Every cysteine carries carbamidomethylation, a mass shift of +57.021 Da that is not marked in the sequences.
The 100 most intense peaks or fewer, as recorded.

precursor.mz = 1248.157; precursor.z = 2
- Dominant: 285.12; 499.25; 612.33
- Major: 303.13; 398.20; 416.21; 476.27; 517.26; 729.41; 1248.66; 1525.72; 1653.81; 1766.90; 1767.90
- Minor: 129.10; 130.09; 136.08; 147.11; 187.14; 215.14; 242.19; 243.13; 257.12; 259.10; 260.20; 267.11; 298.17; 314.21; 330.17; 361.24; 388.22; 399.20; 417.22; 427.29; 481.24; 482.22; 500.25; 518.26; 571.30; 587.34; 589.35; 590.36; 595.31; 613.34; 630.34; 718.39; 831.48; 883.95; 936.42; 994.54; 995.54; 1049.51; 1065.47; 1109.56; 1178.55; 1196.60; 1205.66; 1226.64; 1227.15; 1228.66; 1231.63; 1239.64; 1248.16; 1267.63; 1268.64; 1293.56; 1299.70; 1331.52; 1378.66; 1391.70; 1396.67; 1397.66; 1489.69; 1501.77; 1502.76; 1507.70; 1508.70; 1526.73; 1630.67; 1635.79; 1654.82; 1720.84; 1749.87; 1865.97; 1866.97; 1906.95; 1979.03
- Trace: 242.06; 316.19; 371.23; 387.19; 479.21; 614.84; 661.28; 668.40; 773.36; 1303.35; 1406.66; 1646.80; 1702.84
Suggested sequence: [Carbamyl]-GTTITLVLKEEASDYLELDTIK
Match confidence: 99%
Close rivals: none in contention
Calculated mass: 2494.3054 Da
Cleavages seen: 19 of 21
From protein: Endoplasmin (HSP90B1, P14625)
Position in protein: 244-265
Protein's organism: Homo sapiens
Measured neutral mass: 2494.299 Da
Order taken from the database: G1-T3
Peaks accounted for: 147.11 [y1], 260.20 [y2], 361.24 [y3], 476.27 [y4], 589.35 [y5], 718.39 [y6], 831.48 [y7], 994.54 [y8], 1109.56 [y9], 1196.60 [y10], 1267.63 [y11], 1396.67 [y12], 1525.72 [y13], 1653.81 [y14], 1766.90 [y15], 883.95 [y15^2], 1865.97 [y16], 1979.03 [y17], 303.13 [b3], 416.21 [b4], 517.26 [b5], 630.34 [b6], 729.41 [b7], 1228.66 [b11], 614.84 [b11^2], 1299.70 [b12], 1501.77 [b14], 1906.95 [b17], 129.10 [y1-H2O], 130.09 [y1-NH3], 242.19 [y2-H2O], 1378.66 [y12-H2O], 1507.70 [y13-H2O], 1508.70 [y13-NH3], 1635.79 [y14-H2O], 1749.87 [y15-NH3], 285.12 [b3-H2O], 398.20 [b4-H2O], 499.25 [b5-H2O], 612.33 [b6-H2O], 1646.80 [b15-H2O], 388.22 [a4], 1239.64 [prec-NH3^2], 1248.16 [prec^2], 187.14 [TI-CO internal], 215.14 [TI internal], 243.13 [LE internal], 298.17 [TTI-H2O internal], 314.21 [TLV internal], 316.19 [TTI internal], 330.17 [LDT internal], 371.23 [LKE internal], 387.19 [KEE internal], 427.29 [ITLV internal], 479.21 [SDYL internal], 136.08 [Y immonium], 399.20 [b4-H2O 13C], 417.22 [b4 13C], 500.25 [b5-H2O 13C], 518.26 [b5 13C], 590.36 [y5 13C], 613.34 [b6-H2O 13C], 995.54 [y8 13C], 1248.66 [prec^2 13C], 1268.64 [y11 13C], 1397.66 [y12 13C], 1526.73 [y13 13C], 1654.82 [y14 13C], 1767.90 [y15 13C], 1866.97 [y16 13C]

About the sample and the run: The biological source of the sample is Homo sapiens. The proteins had been digested by trypsin. The experiment used HCD for fragmentation.